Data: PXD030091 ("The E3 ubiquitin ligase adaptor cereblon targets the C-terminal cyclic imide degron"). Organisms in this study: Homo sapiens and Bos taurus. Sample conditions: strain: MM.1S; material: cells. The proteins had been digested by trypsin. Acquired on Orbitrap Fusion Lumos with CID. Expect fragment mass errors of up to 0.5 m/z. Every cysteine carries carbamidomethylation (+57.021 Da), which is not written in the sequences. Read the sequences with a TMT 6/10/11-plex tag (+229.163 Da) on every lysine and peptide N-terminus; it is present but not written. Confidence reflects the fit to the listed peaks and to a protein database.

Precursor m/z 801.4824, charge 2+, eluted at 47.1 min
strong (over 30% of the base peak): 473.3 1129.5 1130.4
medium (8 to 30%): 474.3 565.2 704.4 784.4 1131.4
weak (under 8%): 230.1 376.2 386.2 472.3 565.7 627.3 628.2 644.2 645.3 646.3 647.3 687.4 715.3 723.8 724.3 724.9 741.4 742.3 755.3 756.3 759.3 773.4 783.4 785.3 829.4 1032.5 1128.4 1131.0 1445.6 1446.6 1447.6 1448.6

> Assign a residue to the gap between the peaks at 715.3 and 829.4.
Difference 114.1, in line with asparagine (N) (residue mass 114.0).

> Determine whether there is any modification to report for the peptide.
The answer is no.

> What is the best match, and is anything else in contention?
AGKNQGDPK
How sure: 0.99

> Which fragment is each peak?
376.2 y1+ | 473.3 y2+ | 474.3 y2+ isotope | 565.2 b7++ | 627.3 y4-H2O+ | 645.3 y4+ | 687.4 a3+ | 715.3 b3+ | 755.3 y5-H2O+ | 773.4 y5+ | 829.4 b4+ | 1129.5 b7+ | 1130.4 b7+ isotope

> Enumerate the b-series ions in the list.
b3, b4 and b7.

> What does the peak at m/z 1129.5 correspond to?
Assignment for m/z 1129.5: b7+, i.e. the first 7 residues (AGKNQGD), charge 1+.

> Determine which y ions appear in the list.
y1, y2, y4 and y5.